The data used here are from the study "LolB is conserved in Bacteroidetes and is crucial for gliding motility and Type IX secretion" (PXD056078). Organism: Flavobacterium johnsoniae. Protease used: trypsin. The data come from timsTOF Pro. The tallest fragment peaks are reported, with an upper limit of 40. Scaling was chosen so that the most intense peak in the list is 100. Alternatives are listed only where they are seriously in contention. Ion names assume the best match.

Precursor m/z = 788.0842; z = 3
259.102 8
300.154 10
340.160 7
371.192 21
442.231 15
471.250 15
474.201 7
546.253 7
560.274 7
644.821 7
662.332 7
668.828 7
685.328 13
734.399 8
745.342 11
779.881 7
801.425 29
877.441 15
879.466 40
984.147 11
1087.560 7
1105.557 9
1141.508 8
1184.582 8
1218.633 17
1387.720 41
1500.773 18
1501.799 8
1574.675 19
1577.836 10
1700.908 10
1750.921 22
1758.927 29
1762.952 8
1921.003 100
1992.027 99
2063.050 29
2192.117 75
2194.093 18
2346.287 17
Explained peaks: 644.821 (y11^2+), 1387.720 (y12 +V), 1500.773 (y13 +I), 801.425 (y14^2+ +T), 1700.908 (y15 +V), 879.466 (y16^2+ +G), 1921.003 (y17 +Y), 1992.027 (y18 +A), 2063.050 (y19 +A), 2192.117 (y20 +E), 300.154 (b3 +AVE), 371.192 (b4 +A), 442.231 (b5 +A), 1184.582 (y10-NH3), 1087.560 (y20-H2O^2+)
Possible identities:
* AVEAAYGVTIVSVNTMNVRPDR, probability 90%
Modified residues: none; Elemental formula: C101H168N30O33S; Mass error: +8.3 ppm; Share of listed intensity explained: 63%; Cleavages seen: 10 of 21; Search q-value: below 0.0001